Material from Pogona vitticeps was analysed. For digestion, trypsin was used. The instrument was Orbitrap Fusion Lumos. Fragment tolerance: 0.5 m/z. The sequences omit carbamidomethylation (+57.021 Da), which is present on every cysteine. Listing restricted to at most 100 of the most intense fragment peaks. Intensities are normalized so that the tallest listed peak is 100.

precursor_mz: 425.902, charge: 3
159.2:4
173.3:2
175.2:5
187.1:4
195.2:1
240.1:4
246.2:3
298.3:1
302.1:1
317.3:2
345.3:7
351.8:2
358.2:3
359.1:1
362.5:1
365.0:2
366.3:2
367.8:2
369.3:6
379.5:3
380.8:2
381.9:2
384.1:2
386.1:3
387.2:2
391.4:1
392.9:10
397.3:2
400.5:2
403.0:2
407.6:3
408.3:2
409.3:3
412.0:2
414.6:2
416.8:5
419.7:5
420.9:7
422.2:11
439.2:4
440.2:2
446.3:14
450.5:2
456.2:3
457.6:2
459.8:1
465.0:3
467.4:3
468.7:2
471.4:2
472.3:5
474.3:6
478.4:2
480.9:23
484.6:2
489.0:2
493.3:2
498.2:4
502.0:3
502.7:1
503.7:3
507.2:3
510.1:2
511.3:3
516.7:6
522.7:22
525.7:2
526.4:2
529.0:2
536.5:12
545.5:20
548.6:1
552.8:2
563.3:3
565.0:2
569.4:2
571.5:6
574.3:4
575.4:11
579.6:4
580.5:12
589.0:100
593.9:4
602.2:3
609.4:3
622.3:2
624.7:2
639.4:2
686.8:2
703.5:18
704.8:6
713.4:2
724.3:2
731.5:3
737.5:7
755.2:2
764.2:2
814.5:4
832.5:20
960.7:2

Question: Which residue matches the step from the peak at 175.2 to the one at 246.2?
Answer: gap=71.0; residue=alanine (A); residue mass=71.0

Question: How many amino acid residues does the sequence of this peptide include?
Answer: A total of 11 residues.

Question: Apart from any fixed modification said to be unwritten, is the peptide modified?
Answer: No, nothing to report.

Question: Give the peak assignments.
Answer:
159.2  a2
175.2  y1
187.1  b2
246.2  y2
345.3  y3
392.9  y10+++
416.8  y7++
446.3  y4
480.9  y8++
536.5  y9-H2O++
545.5  y9++
575.4  y5
589.0  y10++
703.5  y6
832.5  y7

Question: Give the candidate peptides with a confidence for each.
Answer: VSEKEKETVAR
How sure: confident, 99%
Next best: none

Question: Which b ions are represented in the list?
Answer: b2.

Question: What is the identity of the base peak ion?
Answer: The peak at m/z 589.0 belongs to y10++, i.e. the last 10 residues (SEKEKETVAR), charge 2+.

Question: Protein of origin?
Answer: Syntaxin-12 isoform X1 (STX12, A0ABM5ESS6), residues 183 to 193.